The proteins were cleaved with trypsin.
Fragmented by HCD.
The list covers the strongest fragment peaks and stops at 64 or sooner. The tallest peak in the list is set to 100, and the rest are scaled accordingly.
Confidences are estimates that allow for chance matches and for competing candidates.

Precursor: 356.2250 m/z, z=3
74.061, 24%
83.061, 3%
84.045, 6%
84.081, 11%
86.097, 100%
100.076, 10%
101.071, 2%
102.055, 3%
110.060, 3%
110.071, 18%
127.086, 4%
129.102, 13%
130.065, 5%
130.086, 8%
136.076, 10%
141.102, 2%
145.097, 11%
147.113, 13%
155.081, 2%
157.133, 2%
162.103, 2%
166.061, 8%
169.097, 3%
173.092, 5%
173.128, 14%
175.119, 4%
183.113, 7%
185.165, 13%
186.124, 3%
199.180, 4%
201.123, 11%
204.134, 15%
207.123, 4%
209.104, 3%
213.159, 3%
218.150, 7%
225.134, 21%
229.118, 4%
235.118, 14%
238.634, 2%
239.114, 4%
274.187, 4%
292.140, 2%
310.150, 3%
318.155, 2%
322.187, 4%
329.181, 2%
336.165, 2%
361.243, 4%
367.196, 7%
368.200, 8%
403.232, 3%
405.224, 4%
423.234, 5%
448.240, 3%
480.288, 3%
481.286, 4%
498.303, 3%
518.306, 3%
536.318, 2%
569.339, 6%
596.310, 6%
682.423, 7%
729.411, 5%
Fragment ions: 86.10 is imm(L/I) | 74.06 is y_1^2 | 110.07 is imm(H) | 173.13 is TV-28 internal | 129.10 is y_1-18 | 147.11 is y_1 | 185.17 is VI-28 internal | 201.12 is TV internal | 145.10 is a_2 | 84.08 is imm(K-17) | 130.09 is y_1-17 | 682.42 is y_6 | 183.11 is TV-18 internal | 569.34 is y_5 | 173.09 is b_2 | 423.23 is LAHT internal | 322.19 is LAH internal | 239.11 is HT internal | 361.24 is y_3 | 213.16 is VI internal | 498.30 is y_4 | 310.15 is AHT internal | 480.29 is y_4-18 | 209.10 is AH internal | 155.08 is b_2-18 | 292.14 is AHT-18 internal
Matches: {"ATVILAHTIK": "99%"}
Modified residues: none
Chemical formula: C49H87N13O13
Calculated monoisotopic mass: 1065.6546 Da
Matched intensity: 60%
Backbone bonds with an ion: 6 of 9
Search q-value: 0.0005
Observed mass: 1065.653 Da
Residues whose order the peaks leave open: A1-T2, V3-I4, T8-I9